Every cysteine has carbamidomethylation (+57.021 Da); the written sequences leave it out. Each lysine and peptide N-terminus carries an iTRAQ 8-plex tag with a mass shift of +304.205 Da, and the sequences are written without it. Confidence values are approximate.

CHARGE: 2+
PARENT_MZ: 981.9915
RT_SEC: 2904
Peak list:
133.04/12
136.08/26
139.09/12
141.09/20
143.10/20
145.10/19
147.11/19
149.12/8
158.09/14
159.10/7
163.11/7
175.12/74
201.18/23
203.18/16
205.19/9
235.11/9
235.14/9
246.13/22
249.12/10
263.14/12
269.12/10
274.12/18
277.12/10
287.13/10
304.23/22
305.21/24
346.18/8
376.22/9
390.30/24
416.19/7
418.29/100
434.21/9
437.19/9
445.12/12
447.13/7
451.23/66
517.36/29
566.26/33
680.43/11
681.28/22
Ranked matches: {"IVYLCITDDDFER": "99%"}
Theoretical neutral mass: 1961.9711 Da
Precursor error: -1.4 ppm
Share of listed intensity explained: 71%
Bond coverage: 7 of 12
Order taken from the database: L4-D8, F11-E12
Identified fragments:
y1 +R	175.12
y3 +FE	451.23
y4 +D	566.26
y5 +D	681.28
b1 +I	418.29
b2 +V	517.36
b3 +Y	680.43
y1-NH3	158.09
y2-NH3	287.13
y3-NH3	434.21
a1	390.30
int. VY-CO	235.14
int. LC-CO	246.13
int. FE-CO	249.12
int. VY	263.14
int. LC	274.12
int. FE	277.12
int. VYL	376.22
int. YLC	437.19
int. TDDD	447.13
C(cam) immonium	133.04
Y immonium	136.08
intact tag	305.21

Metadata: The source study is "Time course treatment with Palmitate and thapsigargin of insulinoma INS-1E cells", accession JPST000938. In terms of species, the sample is from Rattus rattus. Sample conditions: material: INS-1E insulinoma cells; strain: INS-1E. Protease: trypsin. The instrument was LTQ Orbitrap Velos, and the fragmentation method was HCD.